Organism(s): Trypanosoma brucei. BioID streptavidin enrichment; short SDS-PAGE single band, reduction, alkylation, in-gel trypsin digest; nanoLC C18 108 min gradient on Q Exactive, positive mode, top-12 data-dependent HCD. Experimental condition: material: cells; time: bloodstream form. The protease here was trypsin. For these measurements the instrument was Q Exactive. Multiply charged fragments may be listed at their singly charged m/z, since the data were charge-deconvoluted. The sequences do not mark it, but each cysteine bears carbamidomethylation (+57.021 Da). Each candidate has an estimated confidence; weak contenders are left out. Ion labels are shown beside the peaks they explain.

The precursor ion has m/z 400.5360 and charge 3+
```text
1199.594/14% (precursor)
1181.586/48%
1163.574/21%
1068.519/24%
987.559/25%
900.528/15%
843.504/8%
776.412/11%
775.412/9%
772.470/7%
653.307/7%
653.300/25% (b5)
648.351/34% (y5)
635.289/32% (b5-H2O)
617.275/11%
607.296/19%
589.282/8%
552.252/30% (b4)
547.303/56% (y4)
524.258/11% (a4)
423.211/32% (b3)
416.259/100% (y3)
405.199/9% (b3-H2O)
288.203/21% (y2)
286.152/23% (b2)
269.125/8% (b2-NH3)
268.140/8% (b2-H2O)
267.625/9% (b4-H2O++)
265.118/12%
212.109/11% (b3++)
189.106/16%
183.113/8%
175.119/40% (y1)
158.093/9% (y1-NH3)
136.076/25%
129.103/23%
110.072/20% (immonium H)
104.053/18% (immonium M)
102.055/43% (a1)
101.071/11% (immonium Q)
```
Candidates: {"ERHETMQLR": "99%"}
Precursor mass error: -1.3 ppm
Bond coverage: 7 of 8
Protein's organism: Trypanosoma brucei